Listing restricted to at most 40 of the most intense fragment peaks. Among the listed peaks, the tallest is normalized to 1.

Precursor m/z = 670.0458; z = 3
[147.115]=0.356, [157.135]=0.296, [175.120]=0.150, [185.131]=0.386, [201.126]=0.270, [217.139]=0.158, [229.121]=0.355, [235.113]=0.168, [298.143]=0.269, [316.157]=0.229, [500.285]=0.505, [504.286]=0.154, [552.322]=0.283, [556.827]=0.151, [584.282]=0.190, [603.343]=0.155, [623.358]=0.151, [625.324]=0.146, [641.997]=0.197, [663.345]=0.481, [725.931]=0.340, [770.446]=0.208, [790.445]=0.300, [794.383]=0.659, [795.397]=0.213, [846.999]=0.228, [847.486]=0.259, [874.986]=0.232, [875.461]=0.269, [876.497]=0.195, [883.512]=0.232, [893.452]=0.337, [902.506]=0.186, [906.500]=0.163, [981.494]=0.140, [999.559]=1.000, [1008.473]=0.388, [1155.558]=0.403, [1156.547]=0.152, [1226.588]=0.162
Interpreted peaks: 147.12 -> y1, 725.93 -> y12^2, 790.45 -> y13^2, 298.14 -> b3-18
Call: DSILEHQIQVRPFNALK (uncertain)
Measured neutral mass: 2007.116 Da

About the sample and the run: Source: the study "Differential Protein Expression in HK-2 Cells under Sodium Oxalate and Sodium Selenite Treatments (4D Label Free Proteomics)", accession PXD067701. The sample was taken from Homo sapiens. Conditions of this sample: strain: HK-2; material: cells. The sample was digested using trypsin. For these measurements the instrument was Q Exactive and fragmentation was done by HCD.